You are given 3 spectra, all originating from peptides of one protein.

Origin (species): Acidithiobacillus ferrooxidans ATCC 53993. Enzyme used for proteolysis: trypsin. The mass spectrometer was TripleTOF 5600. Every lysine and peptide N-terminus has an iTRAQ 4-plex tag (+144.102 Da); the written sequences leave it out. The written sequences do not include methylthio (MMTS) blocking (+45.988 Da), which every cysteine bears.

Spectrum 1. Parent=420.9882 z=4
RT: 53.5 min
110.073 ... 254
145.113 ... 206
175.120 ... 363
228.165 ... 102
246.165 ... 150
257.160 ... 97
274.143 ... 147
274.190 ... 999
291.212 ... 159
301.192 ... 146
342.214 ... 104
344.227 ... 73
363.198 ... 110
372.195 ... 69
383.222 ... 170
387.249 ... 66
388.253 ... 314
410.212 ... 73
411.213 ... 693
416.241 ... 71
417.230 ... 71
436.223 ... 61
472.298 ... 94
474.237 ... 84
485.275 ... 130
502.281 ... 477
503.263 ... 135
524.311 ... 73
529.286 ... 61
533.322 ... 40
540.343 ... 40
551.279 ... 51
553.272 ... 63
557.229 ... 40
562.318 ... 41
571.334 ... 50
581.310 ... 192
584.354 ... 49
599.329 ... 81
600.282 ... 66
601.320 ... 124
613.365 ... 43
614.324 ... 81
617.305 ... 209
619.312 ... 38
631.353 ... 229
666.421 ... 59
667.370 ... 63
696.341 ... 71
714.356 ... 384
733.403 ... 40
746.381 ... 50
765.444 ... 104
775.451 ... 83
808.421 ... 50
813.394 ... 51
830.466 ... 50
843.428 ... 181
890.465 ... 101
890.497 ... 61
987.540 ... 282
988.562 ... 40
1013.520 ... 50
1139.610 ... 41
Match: EHLGLPDKNDVR [0.99]
Fragment annotation:
110.073 ... 254 <immonium H>
145.113 ... 206 <?>
175.120 ... 363 <y1>
228.165 ... 102 <?>
246.165 ... 150 <?>
257.160 ... 97 <y2-NH3>
274.143 ... 147 <?>
274.190 ... 999 <y2>
291.212 ... 159 <?>
301.192 ... 146 <?>
342.214 ... 104 <?>
344.227 ... 73 <?>
363.198 ... 110 <?>
372.195 ... 69 <y3-NH3>
383.222 ... 170 <a2>
387.249 ... 66 <?>
388.253 ... 314 <?>
410.212 ... 73 <?>
411.213 ... 693 <b2>
416.241 ... 71 <?>
417.230 ... 71 <?>
436.223 ... 61 <?>
472.298 ... 94 <?>
474.237 ... 84 <?>
485.275 ... 130 <y7-H2O^2+>
502.281 ... 477 <?>
503.263 ... 135 <y4>
524.311 ... 73 <?>
529.286 ... 61 <?>
533.322 ... 40 <?>
540.343 ... 40 <?>
551.279 ... 51 <?>
553.272 ... 63 <?>
557.229 ... 40 <?>
562.318 ... 41 <?>
571.334 ... 50 <?>
581.310 ... 192 <b4>
584.354 ... 49 <?>
599.329 ... 81 <int PDKN>
600.282 ... 66 <?>
601.320 ... 124 <?>
613.365 ... 43 <?>
614.324 ... 81 <?>
617.305 ... 209 <int DKND>
619.312 ... 38 <?>
631.353 ... 229 <?>
666.421 ... 59 <?>
667.370 ... 63 <?>
696.341 ... 71 <?>
714.356 ... 384 <int PDKND>
733.403 ... 40 <?>
746.381 ... 50 <?>
765.444 ... 104 <?>
775.451 ... 83 <y5>
808.421 ... 50 <?>
813.394 ... 51 <?>
830.466 ... 50 <?>
843.428 ... 181 <?>
890.465 ... 101 <y6>
890.497 ... 61 <?>
987.540 ... 282 <y7>
988.562 ... 40 <?>
1013.520 ... 50 <?>
1139.610 ... 41 <y9-H2O>

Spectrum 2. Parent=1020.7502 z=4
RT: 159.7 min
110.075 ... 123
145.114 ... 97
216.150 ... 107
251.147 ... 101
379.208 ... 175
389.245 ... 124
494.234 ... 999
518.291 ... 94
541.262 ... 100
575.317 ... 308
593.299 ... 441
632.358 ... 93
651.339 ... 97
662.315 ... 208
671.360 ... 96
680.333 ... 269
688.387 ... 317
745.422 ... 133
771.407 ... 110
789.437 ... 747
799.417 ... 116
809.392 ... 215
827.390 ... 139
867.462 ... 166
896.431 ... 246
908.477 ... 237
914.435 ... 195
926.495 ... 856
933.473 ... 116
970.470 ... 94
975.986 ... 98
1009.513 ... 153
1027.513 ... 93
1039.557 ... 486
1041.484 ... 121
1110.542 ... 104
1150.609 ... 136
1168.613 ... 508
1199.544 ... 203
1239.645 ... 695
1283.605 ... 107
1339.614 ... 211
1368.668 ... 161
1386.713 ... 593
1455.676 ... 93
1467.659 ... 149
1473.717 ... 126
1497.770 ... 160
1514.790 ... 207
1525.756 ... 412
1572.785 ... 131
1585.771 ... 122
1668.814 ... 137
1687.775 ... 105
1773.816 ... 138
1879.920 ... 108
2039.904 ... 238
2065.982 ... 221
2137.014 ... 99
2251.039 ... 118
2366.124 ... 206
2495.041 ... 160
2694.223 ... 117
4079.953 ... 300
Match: AYDVSFSLGDGLRPGSLADANDEAQFAELHTLGELTR [0.99]
Fragment annotation:
110.075 ... 123 <?>
145.114 ... 97 <?>
216.150 ... 107 <b1>
251.147 ... 101 <int LH>
379.208 ... 175 <b2>
389.245 ... 124 <y3>
494.234 ... 999 <b3>
518.291 ... 94 <y4>
541.262 ... 100 <?>
575.317 ... 308 <y5>
593.299 ... 441 <b4>
632.358 ... 93 <?>
651.339 ... 97 <?>
662.315 ... 208 <b5-H2O>
671.360 ... 96 <y6-NH3>
680.333 ... 269 <b5>
688.387 ... 317 <y6>
745.422 ... 133 <?>
771.407 ... 110 <?>
789.437 ... 747 <y7>
799.417 ... 116 <?>
809.392 ... 215 <b6-H2O>
827.390 ... 139 <b6>
867.462 ... 166 <?>
896.431 ... 246 <b7-H2O>
908.477 ... 237 <y8-H2O>
914.435 ... 195 <b7>
926.495 ... 856 <y8>
933.473 ... 116 <?>
970.470 ... 94 <?>
975.986 ... 98 <b18^2+>
1009.513 ... 153 <b8-H2O>
1027.513 ... 93 <b8>
1039.557 ... 486 <?>
1041.484 ... 121 <?>
1110.542 ... 104 <?>
1150.609 ... 136 <y10-H2O>
1168.613 ... 508 <y10>
1199.544 ... 203 <b10>
1239.645 ... 695 <y11>
1283.605 ... 107 <b24^2+>
1339.614 ... 211 <?>
1368.668 ... 161 <?>
1386.713 ... 593 <y12>
1455.676 ... 93 <?>
1467.659 ... 149 <?>
1473.717 ... 126 <?>
1497.770 ... 160 <y13-NH3>
1514.790 ... 207 <y13>
1525.756 ... 412 <b13>
1572.785 ... 131 <?>
1585.771 ... 122 <?>
1668.814 ... 137 <?>
1687.775 ... 105 <b31-H2O^2+>
1773.816 ... 138 <?>
1879.920 ... 108 <b17>
2039.904 ... 238 <?>
2065.982 ... 221 <b19>
2137.014 ... 99 <b20>
2251.039 ... 118 <?>
2366.124 ... 206 <b22>
2495.041 ... 160 <?>
2694.223 ... 117 <b25>
4079.953 ... 300 <parent>

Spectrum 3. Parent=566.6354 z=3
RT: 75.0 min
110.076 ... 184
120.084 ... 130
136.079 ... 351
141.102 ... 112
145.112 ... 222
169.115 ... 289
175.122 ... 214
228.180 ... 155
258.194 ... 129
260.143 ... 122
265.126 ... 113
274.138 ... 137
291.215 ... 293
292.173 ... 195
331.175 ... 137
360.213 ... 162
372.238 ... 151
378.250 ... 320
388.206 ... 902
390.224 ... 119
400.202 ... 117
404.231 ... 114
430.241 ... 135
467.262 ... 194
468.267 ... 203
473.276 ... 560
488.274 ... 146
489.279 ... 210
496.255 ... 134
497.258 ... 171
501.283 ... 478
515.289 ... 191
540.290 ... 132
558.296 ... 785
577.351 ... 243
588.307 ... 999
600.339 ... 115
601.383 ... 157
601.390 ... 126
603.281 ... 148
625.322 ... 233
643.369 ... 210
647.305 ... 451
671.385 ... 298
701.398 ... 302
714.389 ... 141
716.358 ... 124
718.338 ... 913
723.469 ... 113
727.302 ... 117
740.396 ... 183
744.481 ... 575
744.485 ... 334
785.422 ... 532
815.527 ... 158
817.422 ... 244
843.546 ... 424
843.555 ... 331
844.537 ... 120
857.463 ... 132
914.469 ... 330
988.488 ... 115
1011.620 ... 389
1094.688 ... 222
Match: ISQDLQEYAQSK [0.99]
Fragment annotation:
110.076 ... 184 <?>
120.084 ... 130 <?>
136.079 ... 351 <?>
141.102 ... 112 <?>
145.112 ... 222 <?>
169.115 ... 289 <?>
175.122 ... 214 <?>
228.180 ... 155 <?>
258.194 ... 129 <b1>
260.143 ... 122 <?>
265.126 ... 113 <?>
274.138 ... 137 <?>
291.215 ... 293 <y1>
292.173 ... 195 <?>
331.175 ... 137 <?>
360.213 ... 162 <?>
372.238 ... 151 <?>
378.250 ... 320 <y2>
388.206 ... 902 <?>
390.224 ... 119 <?>
400.202 ... 117 <?>
404.231 ... 114 <?>
430.241 ... 135 <?>
467.262 ... 194 <?>
468.267 ... 203 <?>
473.276 ... 560 <b3>
488.274 ... 146 <?>
489.279 ... 210 <y3-NH3>
496.255 ... 134 <?>
497.258 ... 171 <?>
501.283 ... 478 <?>
515.289 ... 191 <?>
540.290 ... 132 <?>
558.296 ... 785 <?>
577.351 ... 243 <y4>
588.307 ... 999 <b4>
600.339 ... 115 <?>
601.383 ... 157 <?>
601.390 ... 126 <?>
603.281 ... 148 <?>
625.322 ... 233 <?>
643.369 ... 210 <?>
647.305 ... 451 <?>
671.385 ... 298 <?>
701.398 ... 302 <b5>
714.389 ... 141 <?>
716.358 ... 124 <?>
718.338 ... 913 <?>
723.469 ... 113 <?>
727.302 ... 117 <?>
740.396 ... 183 <y5>
744.481 ... 575 <?>
744.485 ... 334 <?>
785.422 ... 532 <?>
815.527 ... 158 <?>
817.422 ... 244 <?>
843.546 ... 424 <?>
843.555 ... 331 <?>
844.537 ... 120 <?>
857.463 ... 132 <?>
914.469 ... 330 <?>
988.488 ... 115 <?>
1011.620 ... 389 <?>
1094.688 ... 222 <?>

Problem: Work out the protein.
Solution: Phosphomethylpyrimidine synthase (thiC, B5EQ61).

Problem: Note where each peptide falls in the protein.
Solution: AYDVSFSLGDGLRPGSLADANDEAQFAELHTLGELTR (379-415), EHLGLPDKNDVR (494-505), ISQDLQEYAQSK (587-598).

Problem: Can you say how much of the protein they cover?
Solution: 61 of its 627 residues (10%).